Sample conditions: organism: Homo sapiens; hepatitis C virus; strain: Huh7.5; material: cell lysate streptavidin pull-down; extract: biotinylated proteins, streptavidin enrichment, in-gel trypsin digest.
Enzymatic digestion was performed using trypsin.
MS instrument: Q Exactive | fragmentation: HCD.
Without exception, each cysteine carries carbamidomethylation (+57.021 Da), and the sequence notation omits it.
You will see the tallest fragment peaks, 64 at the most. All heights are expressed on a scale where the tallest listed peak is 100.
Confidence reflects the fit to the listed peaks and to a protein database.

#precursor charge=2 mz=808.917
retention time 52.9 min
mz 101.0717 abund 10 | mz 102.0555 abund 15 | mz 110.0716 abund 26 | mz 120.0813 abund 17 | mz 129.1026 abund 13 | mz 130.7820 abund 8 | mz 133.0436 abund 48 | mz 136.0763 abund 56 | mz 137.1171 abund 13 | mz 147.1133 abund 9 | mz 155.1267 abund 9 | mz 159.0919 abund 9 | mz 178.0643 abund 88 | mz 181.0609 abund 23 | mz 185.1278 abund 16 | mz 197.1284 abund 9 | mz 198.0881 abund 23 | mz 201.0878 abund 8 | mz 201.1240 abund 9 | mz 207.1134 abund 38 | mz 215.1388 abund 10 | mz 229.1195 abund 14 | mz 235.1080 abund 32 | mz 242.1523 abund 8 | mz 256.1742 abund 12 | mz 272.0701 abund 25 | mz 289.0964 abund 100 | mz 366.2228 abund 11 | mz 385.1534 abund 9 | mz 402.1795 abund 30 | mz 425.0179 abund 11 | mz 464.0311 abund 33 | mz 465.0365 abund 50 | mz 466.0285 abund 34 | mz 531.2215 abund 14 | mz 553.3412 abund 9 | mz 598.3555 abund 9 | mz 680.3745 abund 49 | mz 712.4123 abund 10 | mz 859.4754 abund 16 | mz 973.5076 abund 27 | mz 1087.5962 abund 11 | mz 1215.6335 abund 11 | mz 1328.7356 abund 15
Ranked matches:
* CQLEINFNTLQTK(+8.01) - 0.99
Share of listed intensity explained: 39%; Bonds covered: 8 of 12; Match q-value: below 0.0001; Order taken from the database: C1-Q2, N8-Q11
Marked peaks:
101.0717 → imm Q
102.0555 → imm E
120.0813 → imm F
133.0436 → a(1)
137.1171 → y(1)-H2O
155.1267 → y(1)
256.1742 → y(2)
272.0701 → b(2)-NH3
289.0964 → b(2)
366.2228 → y(3)-H2O
385.1534 → b(3)-NH3
402.1795 → b(3)
531.2215 → b(4)
712.4123 → y(6)
859.4754 → y(7)
973.5076 → y(8)
1215.6335 → y(10)
1328.7356 → y(11)